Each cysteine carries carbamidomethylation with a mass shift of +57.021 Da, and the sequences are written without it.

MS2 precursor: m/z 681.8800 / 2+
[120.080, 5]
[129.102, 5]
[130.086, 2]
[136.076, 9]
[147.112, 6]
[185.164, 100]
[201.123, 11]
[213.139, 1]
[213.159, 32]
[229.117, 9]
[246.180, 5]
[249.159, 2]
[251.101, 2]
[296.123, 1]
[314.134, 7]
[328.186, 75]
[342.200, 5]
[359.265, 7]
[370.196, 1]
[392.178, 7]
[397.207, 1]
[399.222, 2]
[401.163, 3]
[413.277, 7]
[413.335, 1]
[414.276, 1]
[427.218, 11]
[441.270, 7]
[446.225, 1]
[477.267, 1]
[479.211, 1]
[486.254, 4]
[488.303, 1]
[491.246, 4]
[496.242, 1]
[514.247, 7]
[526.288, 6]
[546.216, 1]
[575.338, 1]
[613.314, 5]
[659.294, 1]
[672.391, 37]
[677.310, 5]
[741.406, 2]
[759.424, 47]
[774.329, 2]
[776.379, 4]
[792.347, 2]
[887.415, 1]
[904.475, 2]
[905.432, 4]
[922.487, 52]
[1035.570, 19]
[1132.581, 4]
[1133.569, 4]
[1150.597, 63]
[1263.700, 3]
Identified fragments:
129.102 → y1-H2O
130.086 → y1-NH3
136.076 → Imm-Y
147.112 → y1
185.164 → a2
201.123 → int(ID-CO)
213.159 → b2
229.117 → int(ID)
246.180 → y2
251.101 → int(YS)
296.123 → int(PSE-H2O)
314.134 → int(PSE)
328.186 → b3
342.200 → int(IDL)
359.265 → y3
392.178 → int(DLY)
401.163 → int(SPSE)
413.277 → a4
427.218 → int(PSEI)
441.270 → b4
479.211 → int(DLYS)
488.303 → y4
526.288 → int(PSEIV)
575.338 → y5
672.391 → y6
741.406 → y7-H2O
759.424 → y7
904.475 → y8-H2O
922.487 → y8
1035.570 → y9
1132.581 → y10-H2O
1133.569 → y10-NH3
1150.597 → y10
Proposed peptide: VIDLYSPSEIVK
How sure: 0.99
Modified residues: none; Molecular formula: C63H103N13O20; Calculated monoisotopic mass: 1361.7442 Da; Precursor mass error: +0.9 ppm; Intensity explained: 90%; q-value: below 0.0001; Precursor neutral mass: 1361.745 Da; Order not fixed by the main ion series: V1-I2

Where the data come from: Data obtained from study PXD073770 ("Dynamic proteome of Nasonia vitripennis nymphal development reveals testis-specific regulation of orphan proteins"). Origin (species): Nasonia vitripennis. The protease here was trypsin. Note that the instrument was Q Exactive HF.